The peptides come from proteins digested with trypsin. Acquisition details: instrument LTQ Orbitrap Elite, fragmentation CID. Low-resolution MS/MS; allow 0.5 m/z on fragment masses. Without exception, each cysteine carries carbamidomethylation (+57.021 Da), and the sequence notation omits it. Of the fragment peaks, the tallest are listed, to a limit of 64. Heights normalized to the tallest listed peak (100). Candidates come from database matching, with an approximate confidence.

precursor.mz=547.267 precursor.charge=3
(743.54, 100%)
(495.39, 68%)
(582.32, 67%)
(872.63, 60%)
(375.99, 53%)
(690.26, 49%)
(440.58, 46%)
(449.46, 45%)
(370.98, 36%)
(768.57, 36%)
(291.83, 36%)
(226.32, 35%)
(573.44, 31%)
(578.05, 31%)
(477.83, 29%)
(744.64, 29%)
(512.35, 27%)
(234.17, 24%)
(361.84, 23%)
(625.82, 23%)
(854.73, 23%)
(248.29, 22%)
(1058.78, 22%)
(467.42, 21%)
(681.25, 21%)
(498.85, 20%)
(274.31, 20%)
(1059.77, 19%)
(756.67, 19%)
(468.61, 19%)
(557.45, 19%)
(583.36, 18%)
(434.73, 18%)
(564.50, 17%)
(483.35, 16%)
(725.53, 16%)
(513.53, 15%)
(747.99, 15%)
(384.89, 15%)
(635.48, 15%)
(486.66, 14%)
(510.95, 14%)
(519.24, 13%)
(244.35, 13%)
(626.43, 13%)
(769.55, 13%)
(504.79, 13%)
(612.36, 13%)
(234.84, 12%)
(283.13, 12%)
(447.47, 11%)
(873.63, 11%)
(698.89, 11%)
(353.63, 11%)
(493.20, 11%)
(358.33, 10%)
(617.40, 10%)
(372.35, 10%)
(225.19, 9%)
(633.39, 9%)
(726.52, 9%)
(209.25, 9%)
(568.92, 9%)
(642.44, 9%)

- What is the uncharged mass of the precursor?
  1638.779 Da, which is the difference m/z − 1.00728 multiplied by 3.

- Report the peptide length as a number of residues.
  It has 15 residues.

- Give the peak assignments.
  226.32 y2-H2O; 244.35 y2; 248.29 b5^2; 291.83 b6^2 or y8^3; 358.33 b4; 372.35 y3 or y7^2; 375.99 b7-H2O^2; 384.89 b7^2; 440.58 b8-H2O^2; 449.46 b8^2; 477.83 b9^2; 495.39 b5; 557.45 y5; 564.50 b6-H2O or y10-H2O^2; 573.44 y10^2; 578.05 b11^2; 582.32 b6; 583.36 b6 isotope; 698.89 b13^2; 743.54 y7; 744.64 y7 isotope; 768.57 b7; 769.55 b7 isotope; 872.63 y8; 873.63 y8 isotope; 1058.78 y9

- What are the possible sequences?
  RGGSHSWEGEANKPK [very strong, 99%]

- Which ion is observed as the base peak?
  That peak, m/z 743.54, is y7: the last 7 residues (GEANKPK), charge 1+.

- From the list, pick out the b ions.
  b4, b5, b6, b7, b8, b9, b11 and b13.